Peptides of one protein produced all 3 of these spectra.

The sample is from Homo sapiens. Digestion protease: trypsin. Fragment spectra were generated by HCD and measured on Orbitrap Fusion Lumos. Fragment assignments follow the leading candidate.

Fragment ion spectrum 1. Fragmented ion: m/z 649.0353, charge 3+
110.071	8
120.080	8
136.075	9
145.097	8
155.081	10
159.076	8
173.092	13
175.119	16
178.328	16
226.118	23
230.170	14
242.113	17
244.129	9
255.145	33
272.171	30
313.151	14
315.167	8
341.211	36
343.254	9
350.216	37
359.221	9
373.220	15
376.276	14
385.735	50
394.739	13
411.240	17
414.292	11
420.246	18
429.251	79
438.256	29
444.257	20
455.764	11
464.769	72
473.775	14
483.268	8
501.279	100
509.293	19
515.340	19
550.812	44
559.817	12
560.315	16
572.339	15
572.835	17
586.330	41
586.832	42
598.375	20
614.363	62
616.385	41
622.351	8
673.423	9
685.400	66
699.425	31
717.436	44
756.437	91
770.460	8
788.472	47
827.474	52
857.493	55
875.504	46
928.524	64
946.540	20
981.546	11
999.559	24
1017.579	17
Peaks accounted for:
ion	m/z
y1 +R	175.12
y2 +P	272.17
y3 +T	373.22
y4 +A	444.26
y5 +G	501.28
y6 +I	614.36
y7 +A	685.40
y8 +A	756.44
y9 +A	827.47
y10 +T	928.52
y10(2+)	464.77
y11 +A	999.56
b1 +(+229.16)-I	343.25
b2 +A	414.29
b3 +T	515.34
b4 +T	616.39
b5 +T	717.44
b6 +A	788.47
b7 +S	875.50
b8 +A	946.54
b9 +A	1017.58
y2-NH3	255.15
y5-H2O	483.27
y10-H2O(2+)	455.76
y11-H2O	981.55
b4-H2O	598.38
b5-H2O	699.43
b6-H2O	770.46
b7-H2O	857.49
int AT-CO	145.10
int AT-H2O	155.08
int AS	159.08
int AT	173.09
int AAT-H2O	226.12
int AAT	244.13
int AATA	315.17
intact tag	230.17
Hits:
1) (+229.16)-IATTTASAATAAAIGATPR: 0.99

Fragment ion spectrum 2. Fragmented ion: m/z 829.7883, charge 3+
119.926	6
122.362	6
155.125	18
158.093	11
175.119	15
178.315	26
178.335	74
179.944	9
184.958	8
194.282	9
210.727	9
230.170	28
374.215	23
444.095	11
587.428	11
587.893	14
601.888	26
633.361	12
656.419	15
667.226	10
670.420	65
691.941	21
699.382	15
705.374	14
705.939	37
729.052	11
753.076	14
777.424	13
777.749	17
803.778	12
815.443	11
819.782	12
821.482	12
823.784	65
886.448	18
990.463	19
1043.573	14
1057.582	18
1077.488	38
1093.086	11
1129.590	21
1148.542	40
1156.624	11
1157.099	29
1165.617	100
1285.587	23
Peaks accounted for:
ion	m/z
y1 +R	175.12
y4 +AAG	374.22
y11	990.46
y12 +S	1077.49
y13 +A	1148.54
y14 +H	1285.59
y16(2+) +K(+229.16)E	886.45
b1 +(+229.16)-K(+229.16)	587.43
b4(2+) +EK(+229.16)E	601.89
b5(2+) +H	670.42
b6(2+) +A	705.94
b9(2+) +SGS	821.48
b14(2+)	1057.58
b15(2+) +A	1093.09
y1-NH3	158.09
precursor-H2O(3+)	823.78
intact tag	230.17
Hits:
1) (+229.16)-K(+229.16)EK(+229.16)EHASGSGAQSEAAGR: 0.99

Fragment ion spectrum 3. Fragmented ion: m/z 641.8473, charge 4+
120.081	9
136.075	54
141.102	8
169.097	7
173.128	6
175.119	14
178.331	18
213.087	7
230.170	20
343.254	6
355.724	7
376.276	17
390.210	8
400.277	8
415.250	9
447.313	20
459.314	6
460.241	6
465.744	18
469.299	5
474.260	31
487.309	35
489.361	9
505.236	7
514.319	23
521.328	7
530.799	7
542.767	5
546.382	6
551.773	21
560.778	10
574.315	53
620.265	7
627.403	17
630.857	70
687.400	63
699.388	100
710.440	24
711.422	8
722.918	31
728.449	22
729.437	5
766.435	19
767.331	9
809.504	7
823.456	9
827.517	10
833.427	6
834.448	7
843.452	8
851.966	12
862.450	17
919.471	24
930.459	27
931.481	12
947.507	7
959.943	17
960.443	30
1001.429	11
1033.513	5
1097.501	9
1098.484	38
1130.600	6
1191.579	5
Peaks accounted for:
ion	m/z
y1 +R	175.12
y8	947.51
y9(2+) +L	530.80
y10(2+) +S	574.32
y11(2+) +L	630.86
y12(2+) +L	687.40
y13(2+) +A	722.92
y14(2+) +S	766.44
y15(2+) +N	823.46
y16(2+) +G	851.97
b1 +(+229.16)-L	343.25
b2 +G	400.28
b3 +S	487.31
b5 +PD	699.39
b6 +Y	862.45
b7 +G	919.47
b8 +N	1033.51
b10 +SA	1191.58
y7-NH3	833.43
y8-NH3(2+)	465.74
y10-NH3	1130.60
y16-NH3(2+)	843.45
b3-H2O	469.30
a3	459.31
int PD	213.09
imm(Y)	136.08
intact tag	230.17
Hits:
1) (+229.16)-LGSPDYGNSALLSLPGYRPTTR: 0.99

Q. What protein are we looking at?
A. Nuclear mitotic apparatus protein 1 (NUMA1, Q14980).